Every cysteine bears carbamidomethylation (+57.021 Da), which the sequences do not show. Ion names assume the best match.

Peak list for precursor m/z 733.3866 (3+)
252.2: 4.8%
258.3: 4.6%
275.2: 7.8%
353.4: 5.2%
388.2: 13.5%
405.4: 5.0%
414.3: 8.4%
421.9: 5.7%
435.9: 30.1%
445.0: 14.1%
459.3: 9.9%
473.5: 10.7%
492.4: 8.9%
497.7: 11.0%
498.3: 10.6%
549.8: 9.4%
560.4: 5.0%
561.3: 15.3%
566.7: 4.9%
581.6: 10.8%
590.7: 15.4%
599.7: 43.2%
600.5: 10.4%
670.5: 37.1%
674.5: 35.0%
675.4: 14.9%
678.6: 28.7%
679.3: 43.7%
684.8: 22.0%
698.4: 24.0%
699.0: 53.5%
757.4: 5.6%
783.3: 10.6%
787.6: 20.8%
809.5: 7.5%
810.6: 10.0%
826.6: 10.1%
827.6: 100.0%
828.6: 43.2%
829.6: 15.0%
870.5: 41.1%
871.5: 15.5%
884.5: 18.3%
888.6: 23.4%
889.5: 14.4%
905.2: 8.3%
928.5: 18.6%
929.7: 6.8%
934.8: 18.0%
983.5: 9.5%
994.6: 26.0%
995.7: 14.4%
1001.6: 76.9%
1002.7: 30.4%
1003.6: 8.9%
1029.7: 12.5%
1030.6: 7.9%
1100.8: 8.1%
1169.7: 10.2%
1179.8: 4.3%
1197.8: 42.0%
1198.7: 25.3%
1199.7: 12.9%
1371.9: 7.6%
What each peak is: 827.6 is y7, 1001.6 is b9, 828.6 is y7 iso1, 599.7 is y11++, 1197.8 is y11, 870.5 is b8-H2O, 674.5 is b6, 1002.7 is b9 iso1, 1198.7 is y11 iso1, 888.6 is b8, 787.6 is b7, 928.5 is y8, 590.7 is y11-H2O++, 561.3 is b5, 675.4 is b6 iso1, 889.5 is b8 iso1, 445.0 is b8++, 1029.7 is y9, 473.5 is y4, 1169.7 is b11, 810.6 is y15-H2O++ or y7-NH3, 983.5 is b9-H2O, 549.8 is b10++, 414.3 is y7++, 1100.8 is y10, 1030.6 is y9 iso1, 275.2 is y2, 1371.9 is b13, 809.5 is y7-H2O, 929.7 is y8 iso1, 258.3 is y2-NH3, 1179.8 is y11-H2O
Possible sequences:
- (+27.99)-RSSSDLITLPATTPPCPTKK, 0.30
- RSSS(+27.99)DLITLPATTPPCPTKK, 0.30
- RS(+27.99)SSDLITLPATTPPCPTKK, 0.15
- RSS(+27.99)SDLITLPATTPPCPTKK, 0.15
The doubt is over which residue is modified.
Source protein: SH3 and PX domain-containing protein 2A (SH3PXD2A, Q5TCZ1)
Taxon: Homo sapiens
Measured neutral mass: 2197.138 Da

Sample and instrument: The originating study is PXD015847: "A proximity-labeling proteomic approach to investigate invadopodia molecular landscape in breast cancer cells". The sample material stems from Homo sapiens. BioID proximity biotinylation was used to map the in-cell neighbours of the invadopodia protein Tks5 in MDA-MB-231 breast cancer cells seeded on gelatin. Biotinylated proteins captured from cells expressing full-length Tks5-BirA*, PX-domain-deleted Tks5-BirA* (short form, not localized to invadopodia) or BirA* alone were compared by label-free quantification, with biological duplicates each injected three times. Protein digestion was performed with trypsin. Which instrument? LTQ Orbitrap Velos. Expect fragment mass errors of up to 0.5 m/z.